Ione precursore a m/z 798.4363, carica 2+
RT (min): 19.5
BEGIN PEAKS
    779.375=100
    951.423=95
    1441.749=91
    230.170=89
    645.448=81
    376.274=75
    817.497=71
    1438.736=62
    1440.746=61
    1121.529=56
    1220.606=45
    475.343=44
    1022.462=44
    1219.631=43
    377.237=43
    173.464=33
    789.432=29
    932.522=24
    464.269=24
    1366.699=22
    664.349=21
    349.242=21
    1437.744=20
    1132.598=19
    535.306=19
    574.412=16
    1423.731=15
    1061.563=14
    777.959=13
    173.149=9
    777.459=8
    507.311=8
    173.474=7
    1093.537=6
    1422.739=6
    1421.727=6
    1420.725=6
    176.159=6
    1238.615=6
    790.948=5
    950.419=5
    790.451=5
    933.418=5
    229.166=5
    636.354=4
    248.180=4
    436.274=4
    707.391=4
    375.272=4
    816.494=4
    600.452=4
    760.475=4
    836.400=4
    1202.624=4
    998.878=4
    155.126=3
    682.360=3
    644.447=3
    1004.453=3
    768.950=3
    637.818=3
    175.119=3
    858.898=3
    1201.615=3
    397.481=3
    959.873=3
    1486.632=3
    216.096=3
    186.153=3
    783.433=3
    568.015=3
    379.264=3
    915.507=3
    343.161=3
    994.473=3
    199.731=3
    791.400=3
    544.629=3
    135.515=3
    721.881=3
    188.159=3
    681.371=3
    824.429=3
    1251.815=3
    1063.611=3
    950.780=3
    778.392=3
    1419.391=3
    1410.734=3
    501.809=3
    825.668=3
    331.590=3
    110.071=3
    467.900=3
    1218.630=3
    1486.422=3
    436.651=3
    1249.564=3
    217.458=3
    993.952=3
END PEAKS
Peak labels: 376.274 = y1 +K(tmt); 475.343 = y2 +V; 574.412 = y3 +V; 645.448 = y4 +A; 760.475 = y5 +D; 817.497 = y6 +G; 932.522 = y7 +D; 1061.563 = y8 +E; 1132.598 = y9 +A; 1219.631 = y10 +S; 377.237 = b1 +(tmt)-F; 464.269 = b2 +S; 535.306 = b3 +A; 664.349 = b4 +E; 779.375 = b5 +D; 836.400 = b6 +G; 951.423 = b7 +D; 1022.462 = b8 +A; 1121.529 = b9 +V; 1220.606 = b10 +V; 1201.615 = y10-H2O; 933.418 = b7-H2O; 1004.453 = b8-H2O; 349.242 = a1; 436.274 = a2; 507.311 = a3; 636.354 = a4; 1093.537 = a9; 789.432 = precursor-H2O++; 343.161 = int. GDAV; 230.170 = intact tag; 1202.624 = y10-H2O M+1
Candidates:
1) (tmt)-FSAEDGDAVVK(tmt) - 0.99
Mods: a TMT 6/10/11-plex tag on the N-terminus and a TMT 6/10/11-plex tag on K11
Theoretical neutral mass: 1594.8608 Da
Precursor error: -1.7 ppm
Source protein: Peroxisomal hydratase-dehydrogenase-epimerase (CTHT_0039010, G0S3V4)
Residues: 367-377
Observed mass: 1594.858 Da
Residues the ladder does not order: none

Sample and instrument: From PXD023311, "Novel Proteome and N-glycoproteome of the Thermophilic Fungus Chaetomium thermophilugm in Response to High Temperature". The sample was sourced from Thermochaetoides thermophila. Experimental condition: strain: CGMCC 3.17990; material: mycelium; medium: CCM medium; time: 3 days growth; temperature: 30, 50 and 55 °C mixed in one TMT set; fraction: 6. The protein sample was treated with trypsin for digestion. Tandem mass spectra were obtained on Q Exactive Plus by means of HCD fragmentation.